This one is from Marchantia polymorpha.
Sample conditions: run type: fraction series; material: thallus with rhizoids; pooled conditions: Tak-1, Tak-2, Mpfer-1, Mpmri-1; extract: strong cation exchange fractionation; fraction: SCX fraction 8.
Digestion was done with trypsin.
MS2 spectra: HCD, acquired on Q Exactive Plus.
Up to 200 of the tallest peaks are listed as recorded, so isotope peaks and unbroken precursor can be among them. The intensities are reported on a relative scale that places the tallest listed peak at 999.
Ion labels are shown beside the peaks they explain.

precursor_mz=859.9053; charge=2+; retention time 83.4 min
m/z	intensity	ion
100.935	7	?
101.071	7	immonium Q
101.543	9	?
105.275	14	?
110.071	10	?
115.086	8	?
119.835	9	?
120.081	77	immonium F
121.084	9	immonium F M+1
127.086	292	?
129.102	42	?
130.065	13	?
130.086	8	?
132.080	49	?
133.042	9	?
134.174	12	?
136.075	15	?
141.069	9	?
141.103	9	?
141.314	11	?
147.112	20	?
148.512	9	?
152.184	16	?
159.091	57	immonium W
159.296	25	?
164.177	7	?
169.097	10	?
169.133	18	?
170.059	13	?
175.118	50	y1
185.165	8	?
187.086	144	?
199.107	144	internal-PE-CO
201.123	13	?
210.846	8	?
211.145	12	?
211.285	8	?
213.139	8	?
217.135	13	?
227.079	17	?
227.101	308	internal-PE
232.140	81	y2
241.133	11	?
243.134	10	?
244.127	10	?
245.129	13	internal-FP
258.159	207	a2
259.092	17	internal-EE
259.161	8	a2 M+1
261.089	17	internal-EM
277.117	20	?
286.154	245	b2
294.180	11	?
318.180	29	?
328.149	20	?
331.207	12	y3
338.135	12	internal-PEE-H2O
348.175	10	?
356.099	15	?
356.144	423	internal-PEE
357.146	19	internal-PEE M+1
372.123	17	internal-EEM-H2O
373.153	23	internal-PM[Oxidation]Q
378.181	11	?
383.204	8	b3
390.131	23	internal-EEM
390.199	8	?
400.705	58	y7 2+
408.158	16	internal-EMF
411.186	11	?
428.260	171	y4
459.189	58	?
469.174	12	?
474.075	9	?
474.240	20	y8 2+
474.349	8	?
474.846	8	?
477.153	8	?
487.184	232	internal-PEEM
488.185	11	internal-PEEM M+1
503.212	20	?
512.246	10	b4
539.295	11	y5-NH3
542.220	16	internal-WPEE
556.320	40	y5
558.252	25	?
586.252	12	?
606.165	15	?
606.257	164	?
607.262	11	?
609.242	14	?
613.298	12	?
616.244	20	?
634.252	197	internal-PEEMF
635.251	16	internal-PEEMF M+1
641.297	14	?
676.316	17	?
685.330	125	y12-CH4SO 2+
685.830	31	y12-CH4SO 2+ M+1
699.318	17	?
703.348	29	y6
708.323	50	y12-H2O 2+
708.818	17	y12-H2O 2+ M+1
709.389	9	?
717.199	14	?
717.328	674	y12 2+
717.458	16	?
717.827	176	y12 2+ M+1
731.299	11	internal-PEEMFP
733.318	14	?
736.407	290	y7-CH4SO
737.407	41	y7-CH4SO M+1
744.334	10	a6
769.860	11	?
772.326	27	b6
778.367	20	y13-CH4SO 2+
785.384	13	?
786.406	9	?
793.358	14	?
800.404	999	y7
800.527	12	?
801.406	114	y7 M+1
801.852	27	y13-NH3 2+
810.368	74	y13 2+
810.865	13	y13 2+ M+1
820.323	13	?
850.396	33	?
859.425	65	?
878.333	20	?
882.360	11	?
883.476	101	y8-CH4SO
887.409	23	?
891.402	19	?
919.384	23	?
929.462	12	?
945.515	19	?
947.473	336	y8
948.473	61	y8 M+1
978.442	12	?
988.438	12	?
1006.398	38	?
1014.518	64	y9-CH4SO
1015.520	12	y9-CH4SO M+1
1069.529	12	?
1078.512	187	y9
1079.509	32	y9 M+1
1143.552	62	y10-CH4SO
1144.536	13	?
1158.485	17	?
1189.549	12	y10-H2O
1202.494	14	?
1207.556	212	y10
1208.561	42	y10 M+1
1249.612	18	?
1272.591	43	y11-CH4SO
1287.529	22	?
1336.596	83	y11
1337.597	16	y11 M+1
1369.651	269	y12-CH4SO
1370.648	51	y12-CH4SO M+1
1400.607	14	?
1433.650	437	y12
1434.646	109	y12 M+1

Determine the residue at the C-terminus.
Arginine, symbol R.

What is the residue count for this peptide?
Its length is 14 residues.

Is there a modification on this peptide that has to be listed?
Yes, this peptide has oxidation on M9.

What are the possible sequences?
VWPEEMFPM[Oxidation]QPVGR
Confidence: 99%
Alternative assignments: none